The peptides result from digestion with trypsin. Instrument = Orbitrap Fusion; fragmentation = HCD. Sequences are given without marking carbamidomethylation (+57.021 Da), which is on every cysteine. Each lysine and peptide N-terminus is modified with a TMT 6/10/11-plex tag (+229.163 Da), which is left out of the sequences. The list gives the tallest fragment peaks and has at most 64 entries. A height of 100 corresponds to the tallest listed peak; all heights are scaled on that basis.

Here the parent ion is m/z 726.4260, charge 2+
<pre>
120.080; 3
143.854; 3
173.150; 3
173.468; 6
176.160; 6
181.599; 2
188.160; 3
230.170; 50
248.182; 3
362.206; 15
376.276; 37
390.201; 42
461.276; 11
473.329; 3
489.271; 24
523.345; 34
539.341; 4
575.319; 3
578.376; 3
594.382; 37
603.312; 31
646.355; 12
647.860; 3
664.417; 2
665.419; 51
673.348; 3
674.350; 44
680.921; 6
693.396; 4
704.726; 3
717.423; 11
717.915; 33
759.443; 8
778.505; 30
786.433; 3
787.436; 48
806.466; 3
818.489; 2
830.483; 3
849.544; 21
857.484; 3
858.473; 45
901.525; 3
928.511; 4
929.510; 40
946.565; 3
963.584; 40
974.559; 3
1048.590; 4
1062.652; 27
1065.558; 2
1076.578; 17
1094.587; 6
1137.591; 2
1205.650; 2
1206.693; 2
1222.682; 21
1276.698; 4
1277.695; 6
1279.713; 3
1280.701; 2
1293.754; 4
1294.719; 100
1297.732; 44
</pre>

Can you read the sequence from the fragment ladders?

The precursor's neutral mass is 1450.837 Da, given m/z 726.4260 and charge 2+.

y ions read from the C-terminal end; the starting point is water plus a proton (19.018):
y1 376.276: +357.258 = K(+229.16)
y2 523.345: +147.069 = F
y3 594.382: +71.037 = A
y4 665.419: +71.037 = A
y5 778.505: +113.086 = L/I
y6 849.544: +71.039 = A
y7 963.584: +114.040 = N
y8 1062.652: +99.068 = V
Gap between the last y ion and the whole peptide (MH+): 389.19 = C(+57.02) with the terminal +229.16

b series, N-terminal end first, starting from the mass of a proton (1.007):
b1 390.201: +389.194 = C(+57.02) with the terminal +229.16
b2 489.271: +99.070 = V
b3 603.312: +114.041 = N
b4 674.350: +71.038 = A
b5 787.436: +113.086 = L/I
b6 858.473: +71.037 = A
b7 929.510: +71.037 = A
b8 1076.578: +147.068 = F
Final b -> MH+ less water: 357.26 = K(+229.16)

The match is CVNALAAFK (calculated mass 1450.837 Da). The masses do not tell L from I, so that choice is not read from the ladders.

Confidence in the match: secure
Peak labels: 120.080: immonium F; 230.170: tag ion; 362.206: a1; 376.276: y1; 390.201: b1; 461.276: a2; 489.271: b2; 523.345: y2; 575.319: a3; 594.382: y3; 603.312: b3; 646.355: a4; 665.419: y4; 674.350: b4; 717.423: prec-H2O 2+; 717.915: prec-NH3 2+; 759.443: a5; 778.505: y5; 787.436: b5; 849.544: y6; 858.473: b6; 929.510: b7; 946.565: y7-NH3; 963.584: y7; 1048.590: a8; 1062.652: y8; 1076.578: b8